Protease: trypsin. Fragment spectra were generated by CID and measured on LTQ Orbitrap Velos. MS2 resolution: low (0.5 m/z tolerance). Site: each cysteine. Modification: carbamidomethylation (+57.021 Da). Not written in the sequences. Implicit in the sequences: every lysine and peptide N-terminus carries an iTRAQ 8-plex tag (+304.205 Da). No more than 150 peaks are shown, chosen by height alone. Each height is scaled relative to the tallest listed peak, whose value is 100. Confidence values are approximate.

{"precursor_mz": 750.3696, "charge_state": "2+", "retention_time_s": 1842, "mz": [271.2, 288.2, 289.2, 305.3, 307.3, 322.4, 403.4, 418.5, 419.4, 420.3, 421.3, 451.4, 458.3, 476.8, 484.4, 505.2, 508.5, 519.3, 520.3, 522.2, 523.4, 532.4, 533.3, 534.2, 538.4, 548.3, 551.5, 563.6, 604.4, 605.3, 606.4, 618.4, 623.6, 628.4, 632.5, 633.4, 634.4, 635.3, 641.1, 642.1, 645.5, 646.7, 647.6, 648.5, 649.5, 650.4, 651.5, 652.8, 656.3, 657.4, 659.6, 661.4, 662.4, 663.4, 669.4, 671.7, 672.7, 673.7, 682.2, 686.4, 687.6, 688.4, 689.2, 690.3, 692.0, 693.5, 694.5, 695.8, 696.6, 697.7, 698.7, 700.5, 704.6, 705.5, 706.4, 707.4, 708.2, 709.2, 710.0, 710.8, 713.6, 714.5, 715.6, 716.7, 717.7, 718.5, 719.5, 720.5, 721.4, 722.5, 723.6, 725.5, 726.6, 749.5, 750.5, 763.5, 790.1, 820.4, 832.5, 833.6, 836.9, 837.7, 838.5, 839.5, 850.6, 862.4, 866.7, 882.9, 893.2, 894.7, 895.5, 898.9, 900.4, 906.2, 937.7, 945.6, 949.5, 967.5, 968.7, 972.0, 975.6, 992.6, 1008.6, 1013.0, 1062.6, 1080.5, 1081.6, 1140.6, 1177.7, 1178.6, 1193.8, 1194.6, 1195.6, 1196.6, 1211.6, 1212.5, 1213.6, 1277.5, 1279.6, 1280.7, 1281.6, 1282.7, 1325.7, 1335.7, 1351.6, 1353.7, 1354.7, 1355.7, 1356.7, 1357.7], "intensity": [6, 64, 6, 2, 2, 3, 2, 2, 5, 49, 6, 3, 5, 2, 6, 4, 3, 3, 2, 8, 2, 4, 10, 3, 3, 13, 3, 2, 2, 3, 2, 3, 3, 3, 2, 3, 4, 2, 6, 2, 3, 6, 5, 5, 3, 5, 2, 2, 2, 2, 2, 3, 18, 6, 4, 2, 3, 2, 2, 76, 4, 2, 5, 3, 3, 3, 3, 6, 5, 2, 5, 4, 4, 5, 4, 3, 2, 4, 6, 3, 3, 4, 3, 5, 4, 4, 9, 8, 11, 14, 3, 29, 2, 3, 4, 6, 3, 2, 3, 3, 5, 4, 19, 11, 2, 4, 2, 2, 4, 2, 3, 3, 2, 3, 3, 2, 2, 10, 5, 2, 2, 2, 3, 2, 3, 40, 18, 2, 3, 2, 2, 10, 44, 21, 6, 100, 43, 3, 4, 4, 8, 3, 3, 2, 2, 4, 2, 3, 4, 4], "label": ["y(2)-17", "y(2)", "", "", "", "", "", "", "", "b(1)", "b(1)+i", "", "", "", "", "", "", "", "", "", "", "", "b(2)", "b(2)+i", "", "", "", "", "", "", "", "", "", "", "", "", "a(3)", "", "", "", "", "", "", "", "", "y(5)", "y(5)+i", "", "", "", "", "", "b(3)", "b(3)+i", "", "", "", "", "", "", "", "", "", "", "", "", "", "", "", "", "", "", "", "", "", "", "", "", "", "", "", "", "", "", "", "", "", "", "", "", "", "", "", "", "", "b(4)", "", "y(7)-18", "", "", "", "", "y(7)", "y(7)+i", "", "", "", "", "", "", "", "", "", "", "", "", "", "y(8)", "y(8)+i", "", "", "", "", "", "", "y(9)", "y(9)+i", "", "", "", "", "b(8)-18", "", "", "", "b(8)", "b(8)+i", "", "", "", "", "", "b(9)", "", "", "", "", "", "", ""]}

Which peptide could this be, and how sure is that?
{"DLETSCSDIR": "99%"}

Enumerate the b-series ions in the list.
b1, b2, b3, b4, b8 and b9.

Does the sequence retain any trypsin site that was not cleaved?
There are none.

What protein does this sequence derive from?
Dynactin subunit 1 (Dctn1, P28023, Rattus norvegicus), residues 785 to 794; the same sequence is also encoded elsewhere (other genes: 1).